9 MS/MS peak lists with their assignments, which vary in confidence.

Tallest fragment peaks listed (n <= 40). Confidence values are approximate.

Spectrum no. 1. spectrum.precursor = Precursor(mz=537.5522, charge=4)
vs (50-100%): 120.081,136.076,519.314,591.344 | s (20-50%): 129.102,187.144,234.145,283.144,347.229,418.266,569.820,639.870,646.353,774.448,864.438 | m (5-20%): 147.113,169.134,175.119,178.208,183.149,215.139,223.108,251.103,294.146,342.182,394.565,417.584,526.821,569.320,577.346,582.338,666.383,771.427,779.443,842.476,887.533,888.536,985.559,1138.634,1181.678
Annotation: nothing assigned
Proposed peptide: unidentified

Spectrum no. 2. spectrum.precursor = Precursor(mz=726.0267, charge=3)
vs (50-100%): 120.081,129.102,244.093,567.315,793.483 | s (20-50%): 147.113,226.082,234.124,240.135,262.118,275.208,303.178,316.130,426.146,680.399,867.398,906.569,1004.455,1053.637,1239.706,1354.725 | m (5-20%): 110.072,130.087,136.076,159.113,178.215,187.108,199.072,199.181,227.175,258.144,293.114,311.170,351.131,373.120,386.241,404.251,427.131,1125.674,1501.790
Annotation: {"147.113": "y1", "275.208": "y2", "404.251": "y3", "567.315": "y4", "680.399": "y5", "793.483": "y6", "906.569": "y7", "1053.637": "y8", "1239.706": "y10", "1354.725": "y11", "1501.790": "y12", "226.082": "b2", "373.120": "b3", "129.102": "y1-H2O", "130.087": "y1-NH3", "386.241": "y3-H2O", "159.113": "SV-CO internal", "187.108": "SV internal", "199.181": "IL-CO internal", "227.175": "IL internal", "234.124": "NF-CO internal", "240.135": "EK-H2O internal", "258.144": "EK internal", "262.118": "NF internal", "293.114": "YE internal", "120.081": "F immonium", "136.076": "Y immonium"}
Proposed peptide: (pyro)-ENM(ox)SVNFDDAFILIYEKK selected as M+2 (98%)
Matched intensity: 74%; Residues the ladder does not order: E1-N2, S4-N6, D9-A10

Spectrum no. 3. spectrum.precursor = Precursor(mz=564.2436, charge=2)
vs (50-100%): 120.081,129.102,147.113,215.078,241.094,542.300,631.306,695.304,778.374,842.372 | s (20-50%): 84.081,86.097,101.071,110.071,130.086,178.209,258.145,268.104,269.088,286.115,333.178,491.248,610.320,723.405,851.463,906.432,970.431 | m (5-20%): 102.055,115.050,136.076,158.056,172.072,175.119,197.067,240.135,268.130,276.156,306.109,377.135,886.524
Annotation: {"147.113": "y1", "276.156": "y2", "333.178": "y3", "491.248": "y5", "695.304": "y7", "842.372": "y8", "970.431": "y10", "129.102": "y1-H2O", "130.086": "y1-NH3", "258.145": "y2-H2O", "631.306": "y7-CH4SO", "778.374": "y8-CH4SO", "906.432": "y10-CH4SO", "306.109": "M(ox)SA internal", "84.081": "K-NH3 immonium", "102.055": "E immonium", "120.081": "F immonium"}
Proposed peptide: (ac)-N(deam)GAFGM(ox)SAGEK (55%); (ac)-NGAFGM(ox)SAGEK selected as M+1 (35%)

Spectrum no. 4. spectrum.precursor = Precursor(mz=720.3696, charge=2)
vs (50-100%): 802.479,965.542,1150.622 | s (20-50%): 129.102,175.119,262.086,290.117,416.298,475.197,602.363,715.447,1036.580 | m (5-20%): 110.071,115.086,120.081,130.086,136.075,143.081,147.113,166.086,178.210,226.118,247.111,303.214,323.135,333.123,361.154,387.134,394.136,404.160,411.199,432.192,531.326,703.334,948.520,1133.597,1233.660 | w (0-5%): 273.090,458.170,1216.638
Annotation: {"175.119": "y1", "303.214": "y2", "416.298": "y3", "531.326": "y4", "602.363": "y5", "715.447": "y6", "802.479": "y7", "965.542": "y8", "1036.580": "y9", "1150.622": "y10", "948.520": "y8-NH3", "1133.597": "y10-NH3", "1233.660": "y11-CH4SO", "262.086": "M(ox)N internal", "333.123": "M(ox)NA internal", "136.075": "Y immonium"}
Proposed peptide: (ac)-VM(ox)NAYSLADIKR selected as M+1 (70%); (ac)-VM(ox)N(deam)AYSLADIKR (30%)

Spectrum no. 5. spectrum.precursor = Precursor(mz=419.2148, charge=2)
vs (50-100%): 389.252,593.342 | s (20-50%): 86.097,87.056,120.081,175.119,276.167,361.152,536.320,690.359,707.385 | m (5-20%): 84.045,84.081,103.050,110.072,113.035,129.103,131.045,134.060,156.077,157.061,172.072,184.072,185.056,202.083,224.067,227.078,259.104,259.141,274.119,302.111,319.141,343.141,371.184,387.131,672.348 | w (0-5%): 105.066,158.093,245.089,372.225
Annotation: {"175.119": "y1", "276.167": "y2", "389.252": "y3", "536.320": "y4", "593.342": "y5", "707.385": "y6", "158.093": "y1-NH3", "259.141": "y2-NH3", "372.225": "y3-NH3", "690.359": "y6-NH3", "172.072": "NG internal", "319.141": "NGF internal", "86.097": "L/I immonium", "87.056": "N immonium", "120.081": "F immonium"}
Proposed peptide: (ac)-SNGFLTR selected as M+1 (80%); (ac)-SN(deam)GFLTR (10%)

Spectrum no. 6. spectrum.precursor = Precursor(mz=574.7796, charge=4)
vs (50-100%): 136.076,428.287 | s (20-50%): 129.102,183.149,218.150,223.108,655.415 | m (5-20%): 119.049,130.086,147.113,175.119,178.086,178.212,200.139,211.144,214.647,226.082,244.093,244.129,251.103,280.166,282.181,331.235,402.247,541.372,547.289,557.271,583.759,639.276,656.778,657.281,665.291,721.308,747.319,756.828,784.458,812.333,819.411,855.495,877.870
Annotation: {"147.113": "y1", "218.150": "y2", "331.235": "y3", "428.287": "y4", "214.647": "y4(2+)", "541.372": "y5", "655.415": "y6", "784.458": "y7", "855.495": "y8", "251.103": "b2", "665.291": "b6", "812.333": "b7", "656.778": "b11(2+)", "877.870": "b15(2+)", "129.102": "y1-H2O", "130.086": "y1-NH3", "200.139": "y2-H2O", "747.319": "b13-H2O(2+)", "223.108": "a2", "183.149": "LP-CO internal", "211.144": "LP internal", "226.082": "EN-H2O internal", "244.093": "EN internal", "244.129": "DK internal", "282.181": "PIA internal", "136.076": "Y immonium", "657.281": "b11(2+) 13C"}
Proposed peptide: YSGDKNM(ox)KENEQAENLPIAK selected as M+1 (98%)
Matched intensity: 84%; Residues the ladder does not order: Y1-S2, G3-N6, K8-E11

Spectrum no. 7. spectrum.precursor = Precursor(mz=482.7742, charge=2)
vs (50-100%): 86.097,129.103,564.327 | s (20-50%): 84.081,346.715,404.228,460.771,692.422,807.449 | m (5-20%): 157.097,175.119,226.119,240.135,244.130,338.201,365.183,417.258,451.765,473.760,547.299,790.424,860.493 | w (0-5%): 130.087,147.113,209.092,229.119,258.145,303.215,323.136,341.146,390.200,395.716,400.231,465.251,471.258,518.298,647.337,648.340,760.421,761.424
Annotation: {"175.119": "y1", "303.215": "y2", "417.258": "y3", "564.327": "y4", "692.422": "y5", "346.715": "y5(2+)", "807.449": "y6", "404.228": "y6(2+)", "400.231": "y3-NH3", "547.299": "y4-NH3", "338.201": "y5-NH3(2+)", "790.424": "y6-NH3", "395.716": "y6-NH3(2+)", "244.130": "DK internal", "84.081": "K-NH3 immonium", "86.097": "L/I immonium"}
Proposed peptide: (ac)-IDKFNKR selected as M+2 (90%)
Matched intensity: 59%; Residues the ladder does not order: none

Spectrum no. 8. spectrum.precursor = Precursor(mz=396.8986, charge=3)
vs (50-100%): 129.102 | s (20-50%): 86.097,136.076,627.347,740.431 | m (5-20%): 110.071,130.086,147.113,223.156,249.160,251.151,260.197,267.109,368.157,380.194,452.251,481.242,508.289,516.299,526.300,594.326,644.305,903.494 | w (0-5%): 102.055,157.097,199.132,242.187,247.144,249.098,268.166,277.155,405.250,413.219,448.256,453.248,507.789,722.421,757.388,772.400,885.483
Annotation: {"147.113": "y1", "260.197": "y2", "199.132": "y3(2+)", "526.300": "y4", "627.347": "y5", "740.431": "y6", "903.494": "y7", "452.251": "y7(2+)", "516.299": "y8(2+)", "129.102": "y1-H2O", "130.086": "y1-NH3", "242.187": "y2-H2O", "508.289": "y4-H2O", "722.421": "y6-H2O", "885.483": "y7-H2O", "507.789": "y8-NH3(2+)", "223.156": "HL-CO internal", "249.098": "EH-H2O internal", "249.160": "YL-CO internal", "251.151": "HL internal", "267.109": "EH internal", "277.155": "YL internal", "368.157": "TEH internal", "380.194": "EHL internal", "405.250": "KYL internal", "481.242": "LTEH internal", "86.097": "L/I immonium", "102.055": "E immonium", "110.071": "H immonium", "136.076": "Y immonium"}
Proposed peptide: (ac)-IKYLTEHLK selected as M+2 (90%)
Matched intensity: 91%; Residues the ladder does not order: none

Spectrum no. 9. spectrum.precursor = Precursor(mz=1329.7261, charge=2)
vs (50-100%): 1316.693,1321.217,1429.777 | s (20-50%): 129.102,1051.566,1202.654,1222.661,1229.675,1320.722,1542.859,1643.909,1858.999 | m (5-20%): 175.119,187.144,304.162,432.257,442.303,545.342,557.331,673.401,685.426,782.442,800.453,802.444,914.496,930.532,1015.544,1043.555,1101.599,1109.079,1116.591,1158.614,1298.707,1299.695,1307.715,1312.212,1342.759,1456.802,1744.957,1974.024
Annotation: nothing assigned
Proposed peptide: no reliable match

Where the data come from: Source species: Borreliella burgdorferi. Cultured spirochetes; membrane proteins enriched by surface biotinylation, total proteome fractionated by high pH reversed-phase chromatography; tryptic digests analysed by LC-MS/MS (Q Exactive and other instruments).